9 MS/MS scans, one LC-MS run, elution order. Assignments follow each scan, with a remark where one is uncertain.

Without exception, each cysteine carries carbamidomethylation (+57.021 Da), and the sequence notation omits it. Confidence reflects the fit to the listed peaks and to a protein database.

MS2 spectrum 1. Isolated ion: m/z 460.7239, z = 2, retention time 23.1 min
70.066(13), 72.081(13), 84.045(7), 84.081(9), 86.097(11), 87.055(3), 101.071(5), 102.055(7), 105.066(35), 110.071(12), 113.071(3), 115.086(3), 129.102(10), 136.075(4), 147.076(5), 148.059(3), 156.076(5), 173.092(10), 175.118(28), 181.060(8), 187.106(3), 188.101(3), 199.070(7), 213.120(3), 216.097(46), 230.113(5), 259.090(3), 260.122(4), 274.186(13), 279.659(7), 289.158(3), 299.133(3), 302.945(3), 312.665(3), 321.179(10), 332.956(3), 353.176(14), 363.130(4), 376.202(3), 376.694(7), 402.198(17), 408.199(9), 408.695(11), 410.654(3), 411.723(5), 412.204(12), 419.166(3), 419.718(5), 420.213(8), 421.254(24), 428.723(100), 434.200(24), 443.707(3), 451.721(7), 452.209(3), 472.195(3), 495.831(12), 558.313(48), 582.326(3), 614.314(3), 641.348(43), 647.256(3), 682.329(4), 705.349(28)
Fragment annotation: 72.081 [immonium V], 84.045 [immonium Q-NH3], 101.071 [immonium Q], 110.071 [immonium H], 175.118 [y1], 188.101 [a2], 199.070 [b2-NH3], 216.097 [b2], 274.186 [y2], 279.659 [y4^2], 299.133 [b3-CH4SO], 321.179 [y5-CH4SO^2], 353.176 [y5^2], 363.130 [b3], 408.695 [y6-NH3^2], 421.254 [y3], 428.723 [p-CH4SO^2], 451.721 [p-H2O^2], 452.209 [p-NH3^2], 558.313 [y4], 641.348 [y5-CH4SO], 647.256 [b5], 682.329 [b6-CH4SO], 705.349 [y5]
Top candidate: SQM(ox)HFVR, 98%

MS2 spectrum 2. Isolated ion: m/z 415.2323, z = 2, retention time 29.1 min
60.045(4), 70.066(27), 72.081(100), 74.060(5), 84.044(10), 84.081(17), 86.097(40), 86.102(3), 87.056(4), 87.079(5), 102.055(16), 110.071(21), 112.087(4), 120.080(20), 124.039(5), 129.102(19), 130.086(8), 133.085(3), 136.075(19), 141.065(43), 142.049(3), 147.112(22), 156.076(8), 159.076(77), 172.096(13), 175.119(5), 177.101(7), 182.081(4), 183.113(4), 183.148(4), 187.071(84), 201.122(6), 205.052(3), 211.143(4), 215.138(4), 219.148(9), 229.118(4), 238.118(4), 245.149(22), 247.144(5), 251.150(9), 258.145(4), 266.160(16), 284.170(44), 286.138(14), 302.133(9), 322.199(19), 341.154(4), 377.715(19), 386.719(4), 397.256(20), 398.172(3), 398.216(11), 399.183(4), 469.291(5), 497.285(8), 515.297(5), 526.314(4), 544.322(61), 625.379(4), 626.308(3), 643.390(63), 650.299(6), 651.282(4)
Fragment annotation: 72.081 [immonium V], 84.044 [immonium E-H2O], 84.081 [immonium K-NH3], 86.097 [immonium L/I], 102.055 [immonium E], 110.071 [immonium H], 120.080 [immonium F], 129.102 [y1-H2O], 130.086 [y1-NH3], 147.112 [y1], 159.076 [a2], 187.071 [b2], 201.122 [internal EV-CO], 219.148 [internal VF-CO], 229.118 [internal EV], 247.144 [internal VF], 251.150 [internal IH], 258.145 [a3], 266.160 [y2-H2O], 284.170 [y2], 286.138 [b3], 322.199 [y5^2], 377.715 [y6-H2O^2], 386.719 [y6^2], 397.256 [y3], 398.216 [internal FIH], 497.285 [internal VFIH], 526.314 [y4-H2O], 544.322 [y4], 643.390 [y5]
Top candidate: GEVFIHK, 99%

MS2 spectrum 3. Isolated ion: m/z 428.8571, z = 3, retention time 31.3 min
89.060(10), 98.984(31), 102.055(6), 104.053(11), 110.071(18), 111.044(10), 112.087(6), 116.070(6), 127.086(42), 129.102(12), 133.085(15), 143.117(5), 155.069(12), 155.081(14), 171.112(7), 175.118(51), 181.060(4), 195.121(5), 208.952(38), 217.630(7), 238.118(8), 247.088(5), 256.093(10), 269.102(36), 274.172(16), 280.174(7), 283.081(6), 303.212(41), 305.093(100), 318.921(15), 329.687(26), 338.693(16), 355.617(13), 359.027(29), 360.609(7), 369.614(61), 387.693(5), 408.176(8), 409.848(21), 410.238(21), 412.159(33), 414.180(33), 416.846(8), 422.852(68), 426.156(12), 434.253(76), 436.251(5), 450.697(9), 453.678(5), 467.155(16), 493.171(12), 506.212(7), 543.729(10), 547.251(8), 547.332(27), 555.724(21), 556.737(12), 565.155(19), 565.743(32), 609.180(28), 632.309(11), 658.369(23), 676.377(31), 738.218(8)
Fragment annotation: 102.055 [immonium E], 104.053 [immonium M], 112.087 [immonium R-NH3], 127.086 [a2], 155.081 [b2], 175.118 [y1], 217.630 [y3^2], 238.118 [b3-H2O], 274.172 [y4^2], 303.212 [y2], 329.687 [y5-H2O^2], 338.693 [y5^2], 409.848 [y10^3], 422.852 [p-H2O^3], 434.253 [y3], 450.697 [y7^2], 506.212 [y8-H2O^2], 547.332 [y4], 555.724 [b10^2], 556.737 [y9-H2O^2], 565.743 [y9^2], 609.180 [b6], 658.369 [y5-H2O], 676.377 [y5], 738.218 [b7]
Top candidate: GPTEADELMKR plus a calcium ion in place of two protons (+37.947 Da), site not determined, 90%

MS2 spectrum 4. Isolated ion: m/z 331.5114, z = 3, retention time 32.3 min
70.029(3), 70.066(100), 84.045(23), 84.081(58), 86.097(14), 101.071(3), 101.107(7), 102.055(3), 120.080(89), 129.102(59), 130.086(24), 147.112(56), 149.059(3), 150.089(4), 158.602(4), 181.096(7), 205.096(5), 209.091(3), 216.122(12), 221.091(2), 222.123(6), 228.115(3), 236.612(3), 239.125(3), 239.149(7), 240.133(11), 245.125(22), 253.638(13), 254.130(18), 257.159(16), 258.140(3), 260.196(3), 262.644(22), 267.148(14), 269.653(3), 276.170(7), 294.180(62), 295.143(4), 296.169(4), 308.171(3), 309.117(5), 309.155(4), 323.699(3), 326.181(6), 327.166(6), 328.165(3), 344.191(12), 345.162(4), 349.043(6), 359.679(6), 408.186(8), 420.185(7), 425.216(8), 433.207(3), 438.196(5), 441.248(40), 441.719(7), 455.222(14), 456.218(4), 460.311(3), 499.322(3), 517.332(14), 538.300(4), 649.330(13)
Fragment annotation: 70.066 [immonium P], 84.045 [immonium Q-NH3], 84.081 [immonium K-NH3], 101.071 [immonium Q], 101.107 [a1], 120.080 [b2-H2O^2], 129.102 [y1-H2O], 130.086 [y1-NH3], 147.112 [y1], 181.096 [internal E(-h2o)P-CO], 209.091 [internal E(-h2o)P], 228.115 [b4^2], 239.149 [b2-H2O], 240.133 [b2-NH3], 245.125 [internal PF], 257.159 [b2], 267.148 [internal FF-CO], 269.653 [y4^2], 276.170 [y2-H2O], 294.180 [y2], 295.143 [internal FF], 326.181 [b3-H2O], 327.166 [b3-NH3], 344.191 [b3], 359.679 [y6-H2O^2], 438.196 [b4-NH3], 441.248 [y3], 455.222 [b4], 538.300 [y4], 649.330 [y5]
Top candidate: KQSE(-h2o)PFFK, 65%; else KQS(-h2o)EPFFK, 25%

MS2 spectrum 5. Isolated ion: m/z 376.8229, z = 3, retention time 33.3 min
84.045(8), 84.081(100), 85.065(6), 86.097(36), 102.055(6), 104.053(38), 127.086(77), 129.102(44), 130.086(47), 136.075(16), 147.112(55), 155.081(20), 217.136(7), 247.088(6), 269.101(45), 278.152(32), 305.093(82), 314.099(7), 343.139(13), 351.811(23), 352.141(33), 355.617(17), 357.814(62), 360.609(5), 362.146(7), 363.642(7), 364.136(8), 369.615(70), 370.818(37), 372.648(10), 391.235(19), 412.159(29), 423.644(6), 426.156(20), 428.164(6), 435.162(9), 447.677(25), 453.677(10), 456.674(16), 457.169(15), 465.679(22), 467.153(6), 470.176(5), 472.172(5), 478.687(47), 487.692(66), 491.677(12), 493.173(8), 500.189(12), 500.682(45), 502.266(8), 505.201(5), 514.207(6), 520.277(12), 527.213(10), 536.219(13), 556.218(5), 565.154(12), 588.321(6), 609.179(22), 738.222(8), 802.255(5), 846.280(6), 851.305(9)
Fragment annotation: 84.045 [immonium E-H2O], 84.081 [immonium K-NH3], 86.097 [immonium L/I], 102.055 [immonium E], 104.053 [immonium M], 127.086 [a2], 129.102 [y1-H2O], 130.086 [y1-NH3], 147.112 [y1], 155.081 [b2], 278.152 [y2], 357.814 [y9^3], 363.642 [y6-H2O^2], 364.136 [y6-NH3^2], 370.818 [p-H2O^3], 372.648 [y6^2], 391.235 [y3], 428.164 [y7-H2O^2], 478.687 [y8-H2O^2], 487.692 [y8^2], 502.266 [y4-H2O], 520.277 [y4], 527.213 [y9-H2O^2], 536.219 [y9^2], 609.179 [b6], 738.222 [b7], 851.305 [b8]
Top candidate: GPTEADELMK, carrying a calcium ion in place of two protons (+37.947 Da) at an undetermined site, 90%

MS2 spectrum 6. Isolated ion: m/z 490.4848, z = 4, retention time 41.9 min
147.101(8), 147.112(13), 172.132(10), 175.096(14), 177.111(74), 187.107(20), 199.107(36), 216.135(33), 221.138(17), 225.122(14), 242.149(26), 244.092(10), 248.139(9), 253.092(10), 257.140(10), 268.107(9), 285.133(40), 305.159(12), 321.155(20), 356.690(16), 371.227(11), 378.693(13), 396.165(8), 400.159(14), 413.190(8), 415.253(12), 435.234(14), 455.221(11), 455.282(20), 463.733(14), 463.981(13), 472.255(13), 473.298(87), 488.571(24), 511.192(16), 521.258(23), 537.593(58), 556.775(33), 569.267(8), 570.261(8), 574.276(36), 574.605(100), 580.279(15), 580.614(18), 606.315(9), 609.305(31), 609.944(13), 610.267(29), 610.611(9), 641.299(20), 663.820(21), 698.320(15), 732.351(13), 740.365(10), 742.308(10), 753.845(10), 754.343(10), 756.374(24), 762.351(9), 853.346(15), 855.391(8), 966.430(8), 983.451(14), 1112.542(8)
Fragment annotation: nothing assigned
Top candidate: no confident match

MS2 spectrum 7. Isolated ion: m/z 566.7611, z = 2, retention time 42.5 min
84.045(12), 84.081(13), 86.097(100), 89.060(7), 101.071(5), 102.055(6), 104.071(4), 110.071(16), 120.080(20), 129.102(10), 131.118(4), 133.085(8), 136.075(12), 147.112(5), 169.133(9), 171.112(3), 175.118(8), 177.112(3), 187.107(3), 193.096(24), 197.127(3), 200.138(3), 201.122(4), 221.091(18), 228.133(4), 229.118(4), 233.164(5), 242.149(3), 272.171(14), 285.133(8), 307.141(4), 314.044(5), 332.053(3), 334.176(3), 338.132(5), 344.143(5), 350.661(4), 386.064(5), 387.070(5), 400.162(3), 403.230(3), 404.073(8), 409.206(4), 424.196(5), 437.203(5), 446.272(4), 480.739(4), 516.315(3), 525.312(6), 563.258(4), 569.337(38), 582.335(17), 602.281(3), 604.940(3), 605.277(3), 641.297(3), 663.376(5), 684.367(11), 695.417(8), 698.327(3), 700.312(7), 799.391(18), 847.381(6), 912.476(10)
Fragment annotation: 84.045 [immonium Q-NH3], 84.081 [immonium K-NH3], 86.097 [immonium L/I], 101.071 [immonium Q], 110.071 [immonium H], 120.080 [immonium F], 129.102 [y1-H2O], 147.112 [y1], 307.141 [y2], 350.661 [y5^2], 424.196 [y6^2], 480.739 [y7^2], 563.258 [y4], 698.327 [b6], 700.312 [y5], 847.381 [y6]
Top candidate: GDIFHQQCK, 85%

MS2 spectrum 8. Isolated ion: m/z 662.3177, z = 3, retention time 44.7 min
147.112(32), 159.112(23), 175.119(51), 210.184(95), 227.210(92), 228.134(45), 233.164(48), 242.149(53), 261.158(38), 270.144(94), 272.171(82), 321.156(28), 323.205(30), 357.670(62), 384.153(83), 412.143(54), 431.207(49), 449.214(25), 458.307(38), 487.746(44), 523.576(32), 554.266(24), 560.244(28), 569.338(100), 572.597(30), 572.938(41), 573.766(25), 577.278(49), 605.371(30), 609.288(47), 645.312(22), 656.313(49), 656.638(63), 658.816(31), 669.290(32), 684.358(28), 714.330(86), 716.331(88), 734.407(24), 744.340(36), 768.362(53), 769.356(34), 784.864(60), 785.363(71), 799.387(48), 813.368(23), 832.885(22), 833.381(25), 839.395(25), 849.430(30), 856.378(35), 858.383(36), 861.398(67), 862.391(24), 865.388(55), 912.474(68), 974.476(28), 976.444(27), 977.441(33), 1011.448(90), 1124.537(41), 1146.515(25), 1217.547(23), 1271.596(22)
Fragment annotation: nothing assigned
Top candidate: no reliable match

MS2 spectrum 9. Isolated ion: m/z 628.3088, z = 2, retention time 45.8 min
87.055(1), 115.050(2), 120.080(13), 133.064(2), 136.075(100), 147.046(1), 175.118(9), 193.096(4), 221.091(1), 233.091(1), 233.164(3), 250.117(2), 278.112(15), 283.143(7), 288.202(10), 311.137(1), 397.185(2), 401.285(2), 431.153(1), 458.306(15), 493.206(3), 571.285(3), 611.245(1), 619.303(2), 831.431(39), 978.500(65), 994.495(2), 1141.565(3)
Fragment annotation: 87.055 [a2], 115.050 [b2], 120.080 [immonium F], 136.075 [immonium Y], 175.118 [y1], 193.096 [internal GY-CO], 221.091 [internal GY], 250.117 [a3], 278.112 [b3], 283.143 [internal YF-CO], 288.202 [y2], 311.137 [internal YF], 401.285 [y3], 431.153 [internal D(-h2o)EFG], 458.306 [y4], 571.285 [y9^2], 619.303 [p-H2O^2], 831.431 [y7], 978.500 [y8], 1141.565 [y9]
Top candidate: GGYFD(-h2o)EFGIIR, 60%; else GGYFDE(-h2o)FGIIR, 25%

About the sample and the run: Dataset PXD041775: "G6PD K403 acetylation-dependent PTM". Sampled organism(s): Homo sapiens. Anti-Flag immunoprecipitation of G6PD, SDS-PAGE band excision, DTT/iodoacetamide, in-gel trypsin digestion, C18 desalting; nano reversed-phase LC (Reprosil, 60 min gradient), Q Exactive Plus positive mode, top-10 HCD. Sample details: strain: HEK293T; material: immunoprecipitated Flag-tagged G6PD (gel band); extract: anti-Flag immunoprecipitation, in-gel tryptic digest. Protease: trypsin. Frag. method: HCD.